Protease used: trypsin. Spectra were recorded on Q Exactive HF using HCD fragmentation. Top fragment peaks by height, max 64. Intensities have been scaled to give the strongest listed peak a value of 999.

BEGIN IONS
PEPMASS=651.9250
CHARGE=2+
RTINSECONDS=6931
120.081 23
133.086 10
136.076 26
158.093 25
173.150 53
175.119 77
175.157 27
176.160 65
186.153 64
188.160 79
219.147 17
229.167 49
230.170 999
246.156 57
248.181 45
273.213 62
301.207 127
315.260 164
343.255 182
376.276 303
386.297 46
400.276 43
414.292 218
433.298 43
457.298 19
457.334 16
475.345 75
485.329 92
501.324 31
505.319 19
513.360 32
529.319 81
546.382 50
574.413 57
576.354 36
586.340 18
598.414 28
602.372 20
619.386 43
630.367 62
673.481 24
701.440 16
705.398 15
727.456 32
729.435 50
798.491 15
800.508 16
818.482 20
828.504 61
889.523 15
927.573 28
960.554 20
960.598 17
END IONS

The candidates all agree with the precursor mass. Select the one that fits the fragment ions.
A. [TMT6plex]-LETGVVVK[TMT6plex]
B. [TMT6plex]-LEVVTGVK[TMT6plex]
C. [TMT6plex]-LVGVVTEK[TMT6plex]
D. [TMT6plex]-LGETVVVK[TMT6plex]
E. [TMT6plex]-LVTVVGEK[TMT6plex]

[TMT6plex]-LGETVVVK[TMT6plex], candidate D. b and y ion matches: 10 for A, 6 for B, 6 for C, 12 for D and 5 for E.

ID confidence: confident, 99%
Annotated peaks:
376.276: y1
475.345: y2
574.413: y3
673.481: y4
960.598: y7
343.255: b1
400.276: b2
529.319: b3
630.367: b4
729.435: b5
828.504: b6
927.573: b7
457.334: y2-H2O
315.260: a1
501.324: a3
602.372: a4
701.440: a5
800.508: a6
230.170: intact tag